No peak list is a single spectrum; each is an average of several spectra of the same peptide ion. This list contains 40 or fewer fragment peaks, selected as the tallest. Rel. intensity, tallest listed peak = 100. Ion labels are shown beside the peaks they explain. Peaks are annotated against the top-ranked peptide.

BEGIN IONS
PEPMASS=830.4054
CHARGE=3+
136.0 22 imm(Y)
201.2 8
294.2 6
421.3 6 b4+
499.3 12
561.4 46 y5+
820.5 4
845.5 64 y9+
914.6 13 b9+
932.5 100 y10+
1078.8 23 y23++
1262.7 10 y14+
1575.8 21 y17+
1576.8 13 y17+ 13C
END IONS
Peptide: GYLSSVIGHPTDGSSVSGGGLSQNGR
Confidence: good
Monoisotopic mass: 2488.1942 Da; Explained intensity: 91%; Backbone bonds with an ion: 7 of 25

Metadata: Species of origin: Zea mays. The technique used to fragment the peptides was HCD. Fragment tolerance: 0.5 m/z.